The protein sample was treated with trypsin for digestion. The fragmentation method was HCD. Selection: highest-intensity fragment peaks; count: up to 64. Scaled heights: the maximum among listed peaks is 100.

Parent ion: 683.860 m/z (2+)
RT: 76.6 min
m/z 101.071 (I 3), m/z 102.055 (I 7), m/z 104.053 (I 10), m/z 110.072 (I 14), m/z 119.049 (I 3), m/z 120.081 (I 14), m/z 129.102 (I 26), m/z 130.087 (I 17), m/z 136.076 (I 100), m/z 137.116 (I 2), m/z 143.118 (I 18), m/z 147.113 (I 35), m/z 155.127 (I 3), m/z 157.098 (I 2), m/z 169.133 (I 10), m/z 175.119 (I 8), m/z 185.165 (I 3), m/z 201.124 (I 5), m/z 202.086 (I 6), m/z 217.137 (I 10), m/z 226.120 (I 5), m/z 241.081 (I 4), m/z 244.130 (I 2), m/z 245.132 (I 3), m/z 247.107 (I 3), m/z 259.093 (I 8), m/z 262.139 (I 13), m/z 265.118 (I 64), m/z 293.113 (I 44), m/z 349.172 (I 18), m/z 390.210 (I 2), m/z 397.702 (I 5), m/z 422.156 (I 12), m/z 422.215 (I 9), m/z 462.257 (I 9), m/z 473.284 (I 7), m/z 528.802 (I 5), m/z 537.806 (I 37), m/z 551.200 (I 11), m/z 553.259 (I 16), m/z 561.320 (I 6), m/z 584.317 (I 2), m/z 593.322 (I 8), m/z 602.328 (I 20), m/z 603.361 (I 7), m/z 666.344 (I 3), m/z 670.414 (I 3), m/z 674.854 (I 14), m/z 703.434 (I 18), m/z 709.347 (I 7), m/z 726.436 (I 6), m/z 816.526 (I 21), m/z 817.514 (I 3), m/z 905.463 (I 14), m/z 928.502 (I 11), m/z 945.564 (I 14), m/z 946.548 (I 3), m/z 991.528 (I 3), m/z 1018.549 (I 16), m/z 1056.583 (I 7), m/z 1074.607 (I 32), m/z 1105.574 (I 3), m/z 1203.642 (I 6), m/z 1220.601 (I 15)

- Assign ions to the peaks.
  147.113 -> y1 +K, 262.139 -> y2 +D, 349.172 -> y3 +S, 462.257 -> y4 +L, 703.434 -> y6 +KL, 816.526 -> y7 +I, 945.564 -> y8 +E, 473.284 -> y8++, 1074.607 -> y9 +E, 537.806 -> y9++, 1203.642 -> y10 +E, 602.328 -> y10++, 293.113 -> b2 +YE, 422.156 -> b3 +E, 551.200 -> b4 +E, 905.463 -> b7 +IKL, 1018.549 -> b8 +L, 1105.574 -> b9 +S, 1220.601 -> b10 +D, 129.102 -> y1-H2O, 130.087 -> y1-NH3, 244.130 -> y2-H2O, 528.802 -> y9-H2O++, 593.322 -> y10-H2O++, 265.118 -> a2, 674.854 -> parent-H2O++, 201.124 -> int. LS, 241.081 -> int. EE-H2O, 259.093 -> int. EE, 102.055 -> E immonium, 136.076 -> Y immonium

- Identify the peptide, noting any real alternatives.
  YEEEIKLLSDK
Estimated confidence: confident